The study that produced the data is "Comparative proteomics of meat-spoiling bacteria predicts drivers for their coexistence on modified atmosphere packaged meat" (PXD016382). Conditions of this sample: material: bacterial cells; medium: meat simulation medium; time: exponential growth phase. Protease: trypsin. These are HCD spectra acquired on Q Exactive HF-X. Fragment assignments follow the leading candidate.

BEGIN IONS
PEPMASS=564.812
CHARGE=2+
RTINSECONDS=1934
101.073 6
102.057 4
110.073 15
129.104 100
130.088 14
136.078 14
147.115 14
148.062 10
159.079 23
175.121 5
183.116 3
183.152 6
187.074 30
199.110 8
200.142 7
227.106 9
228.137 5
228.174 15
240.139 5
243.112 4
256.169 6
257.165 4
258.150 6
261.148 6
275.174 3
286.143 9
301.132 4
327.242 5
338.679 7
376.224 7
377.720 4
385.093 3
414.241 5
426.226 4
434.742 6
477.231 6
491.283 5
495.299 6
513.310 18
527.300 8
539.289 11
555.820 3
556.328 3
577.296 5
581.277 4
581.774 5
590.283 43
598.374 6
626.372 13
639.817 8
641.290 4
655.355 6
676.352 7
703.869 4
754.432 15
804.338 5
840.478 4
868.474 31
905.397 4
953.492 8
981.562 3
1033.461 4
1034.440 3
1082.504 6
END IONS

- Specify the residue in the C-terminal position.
  Glutamate (E).

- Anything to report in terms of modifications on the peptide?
  No, none.

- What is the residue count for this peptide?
  The peptide is 9 residues long.

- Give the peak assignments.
  148.062 = y(1)+, 261.148 = y(2)+, 527.300 = b(4)+, 626.372 = b(5)+, 754.432 = b(6)+, 377.720 = b(6)++, 868.474 = b(7)+, 434.742 = b(7)++, 981.562 = b(8)+, 491.283 = b(8)++, 426.226 = b(7)-NH3++, 598.374 = a(5)+, 840.478 = a(7)+, 101.073 = imm(Q), 102.057 = imm(E)

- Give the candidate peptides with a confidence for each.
  IREQVQNIE [0.98]